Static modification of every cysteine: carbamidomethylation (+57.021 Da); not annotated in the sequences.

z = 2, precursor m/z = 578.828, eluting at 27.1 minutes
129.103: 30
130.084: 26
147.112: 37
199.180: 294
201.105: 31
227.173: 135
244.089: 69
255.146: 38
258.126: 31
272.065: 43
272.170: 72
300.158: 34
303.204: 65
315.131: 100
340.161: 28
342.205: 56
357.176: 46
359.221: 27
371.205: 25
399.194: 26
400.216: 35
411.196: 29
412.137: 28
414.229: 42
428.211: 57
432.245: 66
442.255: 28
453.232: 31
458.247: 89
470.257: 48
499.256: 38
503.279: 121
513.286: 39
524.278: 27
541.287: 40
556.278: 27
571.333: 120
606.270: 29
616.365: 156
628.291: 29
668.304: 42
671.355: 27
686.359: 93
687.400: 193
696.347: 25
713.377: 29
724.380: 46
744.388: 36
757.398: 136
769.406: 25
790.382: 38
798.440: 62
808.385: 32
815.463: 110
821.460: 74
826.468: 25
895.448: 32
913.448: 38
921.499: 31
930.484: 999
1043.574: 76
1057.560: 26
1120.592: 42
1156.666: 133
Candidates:
1. LIDQALAEGVK [99%]
Modifications: none
Calculated monoisotopic mass: 1155.6499 Da
Matched intensity: 61%
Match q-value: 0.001
Peak identities:
129.103: 30 y1-H2O+
130.084: 26 y1-NH3+
147.112: 37 y1+
199.180: 294 a2+
201.105: 31 unknown
227.173: 135 b2+
244.089: 69 unknown
255.146: 38 unknown
258.126: 31 unknown
272.065: 43 unknown
272.170: 72 unknown
300.158: 34 unknown
303.204: 65 y3+
315.131: 100 internal-DQA
340.161: 28 unknown
342.205: 56 b3+
357.176: 46 internal-IDQ
359.221: 27 unknown
371.205: 25 unknown
399.194: 26 unknown
400.216: 35 unknown
411.196: 29 unknown
412.137: 28 unknown
414.229: 42 y4-H2O+
428.211: 57 internal-IDQA
432.245: 66 y4+
442.255: 28 unknown
453.232: 31 b4-NH3+
458.247: 89 unknown
470.257: 48 b4+
499.256: 38 unknown
503.279: 121 y5+
513.286: 39 y10-H2O++
524.278: 27 b5-NH3+
541.287: 40 unknown
556.278: 27 unknown
571.333: 120 unknown
606.270: 29 unknown
616.365: 156 y6+
628.291: 29 unknown
668.304: 42 unknown
671.355: 27 unknown
686.359: 93 unknown
687.400: 193 y7+
696.347: 25 unknown
713.377: 29 unknown
724.380: 46 unknown
744.388: 36 unknown
757.398: 136 unknown
769.406: 25 unknown
790.382: 38 unknown
798.440: 62 y8-NH3+
808.385: 32 unknown
815.463: 110 y8+
821.460: 74 unknown
826.468: 25 unknown
895.448: 32 unknown
913.448: 38 y9-NH3+
921.499: 31 unknown
930.484: 999 y9+
1043.574: 76 y10+
1057.560: 26 unknown
1120.592: 42 unknown
1156.666: 133 unknown

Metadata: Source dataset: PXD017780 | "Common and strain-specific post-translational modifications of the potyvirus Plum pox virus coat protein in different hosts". The sample: material: purified virions; extract: phosphopeptide enrichment (IMAC). Proteins were digested with trypsin. The instrument in this experiment was TripleTOF 5600.